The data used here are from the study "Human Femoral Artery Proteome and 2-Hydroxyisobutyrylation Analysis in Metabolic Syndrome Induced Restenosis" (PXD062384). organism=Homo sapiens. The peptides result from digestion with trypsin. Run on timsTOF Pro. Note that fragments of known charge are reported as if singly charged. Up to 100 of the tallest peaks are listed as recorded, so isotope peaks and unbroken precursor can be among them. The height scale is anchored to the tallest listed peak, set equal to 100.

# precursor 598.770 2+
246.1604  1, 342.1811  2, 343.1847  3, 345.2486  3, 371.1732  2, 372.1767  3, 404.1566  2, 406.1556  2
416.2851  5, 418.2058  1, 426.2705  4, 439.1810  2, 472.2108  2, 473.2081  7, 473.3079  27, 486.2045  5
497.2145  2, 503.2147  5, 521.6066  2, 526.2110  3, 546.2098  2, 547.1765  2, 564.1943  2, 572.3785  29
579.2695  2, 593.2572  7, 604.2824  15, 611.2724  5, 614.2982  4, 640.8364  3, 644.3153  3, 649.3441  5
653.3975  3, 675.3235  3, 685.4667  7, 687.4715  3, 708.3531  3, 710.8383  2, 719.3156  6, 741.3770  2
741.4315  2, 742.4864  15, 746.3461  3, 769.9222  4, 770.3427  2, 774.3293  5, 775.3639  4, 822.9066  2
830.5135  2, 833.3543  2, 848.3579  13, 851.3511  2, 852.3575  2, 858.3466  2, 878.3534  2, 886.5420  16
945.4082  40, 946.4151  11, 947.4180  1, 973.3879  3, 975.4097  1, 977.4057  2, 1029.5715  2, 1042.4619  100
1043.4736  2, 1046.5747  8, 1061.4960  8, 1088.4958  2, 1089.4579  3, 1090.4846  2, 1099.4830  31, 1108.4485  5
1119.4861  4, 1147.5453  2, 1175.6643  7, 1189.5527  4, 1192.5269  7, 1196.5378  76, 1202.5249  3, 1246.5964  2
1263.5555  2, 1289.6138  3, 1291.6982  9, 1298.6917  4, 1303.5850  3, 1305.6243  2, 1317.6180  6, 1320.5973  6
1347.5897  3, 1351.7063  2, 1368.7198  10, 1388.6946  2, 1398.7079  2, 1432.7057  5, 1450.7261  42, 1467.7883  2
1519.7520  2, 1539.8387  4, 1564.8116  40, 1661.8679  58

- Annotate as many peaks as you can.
  - y3, 418.21
- y4, 604.28
- y5, 719.32
- y6, 848.36
- y7, 945.41
- y7++, 473.21
- y8, 1042.46
- y9, 1099.48
- b6, 593.26
- prec, 1196.54
- internal-PPED, 439.18
- y7 isotope, 946.42
- y7 2nd isotope, 947.42
- y8 isotope, 1043.47

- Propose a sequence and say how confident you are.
  1. PGPPEDWNER, probability 99%